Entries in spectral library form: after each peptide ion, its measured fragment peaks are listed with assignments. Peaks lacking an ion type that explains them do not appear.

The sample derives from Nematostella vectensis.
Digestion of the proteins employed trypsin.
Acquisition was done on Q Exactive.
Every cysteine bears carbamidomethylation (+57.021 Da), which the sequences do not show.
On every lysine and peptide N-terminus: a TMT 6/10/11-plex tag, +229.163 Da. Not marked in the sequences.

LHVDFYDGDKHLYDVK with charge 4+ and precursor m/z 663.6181
110.071 : 100.0% <Imm-H>
120.081 : 29.3% <Imm-F>
136.075 : 36.0% <Imm-Y>
230.169 : 68.8% <intact tag>
315.258 : 8.1% <a1>
343.253 : 20.3% <b1>
376.274 : 40.1% <y1>
452.317 : 14.7% <a2>
475.343 : 46.5% <y2>
480.312 : 45.0% <b2>
579.381 : 6.9% <b3>
590.369 : 29.2% <y3>
645.336 : 5.7% <int(DGDK)>
694.406 : 99.1% <b4>
753.431 : 47.6% <y4>
813.480 : 13.2% <a5>
841.474 : 21.0% <b5>
866.515 : 16.3% <y5>
1119.565 : 15.0% <b7>
1291.613 : 7.3% <b9>
1360.830 : 16.2% <y7>
1532.881 : 12.9% <y9>
1647.894 : 21.5% <y10>
1648.866 : 7.3% <b10>
1757.930 : 22.9% <a11>
1785.924 : 21.4% <b11>
2177.099 : 6.3% <b14>
P(correct): 0.99

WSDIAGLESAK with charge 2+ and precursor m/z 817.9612
230.169 : 100.0% <intact tag>
376.274 : 32.3% <y1>
388.253 : 12.5% <a1>
416.248 : 22.3% <b1>
447.311 : 14.5% <y2>
503.280 : 9.3% <b2>
534.343 : 27.4% <y3>
618.306 : 88.2% <b3>
663.385 : 14.4% <y4>
731.390 : 21.2% <b4>
776.469 : 6.7% <y5>
802.427 : 21.9% <b5>
833.490 : 24.3% <y6>
859.447 : 15.6% <b6>
904.527 : 27.5% <y7>
944.537 : 4.7% <a7>
972.531 : 13.0% <b7>
1017.610 : 29.0% <y8>
1101.574 : 16.5% <b8>
1132.635 : 8.4% <y9>
1188.607 : 8.1% <b9>
1219.669 : 21.8% <y10>
1259.644 : 6.7% <b10>
P(correct): 0.99

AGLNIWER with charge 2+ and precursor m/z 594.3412
102.055 : 5.6% <Imm-E>
112.087 : 11.7% <Imm-R-NH3>
158.092 : 11.5% <y1-NH3>
159.091 : 65.6% <Imm-W>
175.118 : 100.0% <y1>
230.169 : 88.1% <intact tag>
273.211 : 11.2% <a1>
287.134 : 8.0% <y2-NH3>
301.206 : 15.5% <b1>
316.127 : 5.9% <int(WE)>
358.227 : 8.4% <b2>
471.312 : 15.2% <b3>
473.212 : 11.3% <y3-NH3>
490.239 : 5.4% <y3>
585.353 : 72.4% <b4>
670.441 : 17.8% <a5>
698.437 : 43.2% <b5>
884.510 : 12.7% <b6>
887.471 : 19.0% <y7>
P(correct): 0.99